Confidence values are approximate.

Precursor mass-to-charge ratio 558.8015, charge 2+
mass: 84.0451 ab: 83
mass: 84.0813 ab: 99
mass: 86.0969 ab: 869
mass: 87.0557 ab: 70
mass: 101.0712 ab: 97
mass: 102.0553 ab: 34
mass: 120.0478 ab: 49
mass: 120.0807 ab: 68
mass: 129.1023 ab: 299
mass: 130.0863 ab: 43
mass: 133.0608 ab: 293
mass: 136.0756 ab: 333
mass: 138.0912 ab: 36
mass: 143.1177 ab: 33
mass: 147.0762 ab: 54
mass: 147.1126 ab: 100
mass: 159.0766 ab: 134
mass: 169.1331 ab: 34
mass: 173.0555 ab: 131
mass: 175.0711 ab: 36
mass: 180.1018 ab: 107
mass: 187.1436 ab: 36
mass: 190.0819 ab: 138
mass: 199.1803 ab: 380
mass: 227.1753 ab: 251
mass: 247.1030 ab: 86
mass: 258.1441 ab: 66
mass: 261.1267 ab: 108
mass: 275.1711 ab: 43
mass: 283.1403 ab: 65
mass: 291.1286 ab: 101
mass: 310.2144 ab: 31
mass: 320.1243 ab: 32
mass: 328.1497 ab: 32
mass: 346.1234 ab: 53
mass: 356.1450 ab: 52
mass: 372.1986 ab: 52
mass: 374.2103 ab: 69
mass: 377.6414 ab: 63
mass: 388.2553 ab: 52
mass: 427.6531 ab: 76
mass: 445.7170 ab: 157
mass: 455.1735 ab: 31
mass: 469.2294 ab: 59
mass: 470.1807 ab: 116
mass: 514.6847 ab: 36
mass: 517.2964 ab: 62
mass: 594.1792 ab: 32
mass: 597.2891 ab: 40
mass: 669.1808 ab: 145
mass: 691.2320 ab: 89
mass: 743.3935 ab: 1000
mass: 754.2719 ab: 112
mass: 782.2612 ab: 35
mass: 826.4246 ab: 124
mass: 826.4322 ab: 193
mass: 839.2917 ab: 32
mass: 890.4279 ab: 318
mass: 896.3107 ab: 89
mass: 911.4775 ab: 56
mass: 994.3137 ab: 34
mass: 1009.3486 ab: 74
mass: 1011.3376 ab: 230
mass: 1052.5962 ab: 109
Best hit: ILM(+15.99)PEELQK - very strong, 99%
Formula: C49H85N11O16S; Monoisotopic mass: 1115.5896 Da; Precursor error: -1.1 ppm; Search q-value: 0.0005; Protein match: DUF4197 domain-containing protein (SAMN05444388_10568, A0A1M5NN67); Species: Flavobacterium johnsoniae; Measured neutral mass: 1115.588 Da; Residues the ladder does not order: P4-E5
Peak labels: 147.1126 = y1 | 275.1711 = y2 | 388.2553 = y3 | 517.2964 = y4 | 743.3935 = y6 | 372.1986 = y6++ | 890.4279 = y7 | 445.7170 = y7++ | 227.1753 = b2 | 374.2103 = b3 | 129.1023 = y1-H2O | 130.0863 = y1-NH3 | 258.1441 = y2-NH3 | 826.4322 = y7-CH4SO | 310.2144 = b3-CH4SO | 199.1803 = a2 | 261.1267 = int LM(+15.99) | 356.1450 = int PEE | 469.2294 = int PEEL | 597.2891 = int PEELQ | 84.0451 = immonium E-H2O | 84.0813 = immonium K-NH3 | 86.0969 = immonium L/I | 101.0712 = immonium Q | 102.0553 = immonium E

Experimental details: Sample source (organism): Flavobacterium johnsoniae. Sample details: strain: CJ1827 (streptomycin-resistant derivative of ATCC 17061); material: cell lysate; medium: Casitone Yeast Extract (CYE); extract: anti-GFP co-immunoprecipitation after DSSO cross-linking. For digestion, trypsin was used. The experiment used Q Exactive Plus as its mass spectrometer. Fragment peaks have been charge-reduced to 1+ wherever their charge could be determined.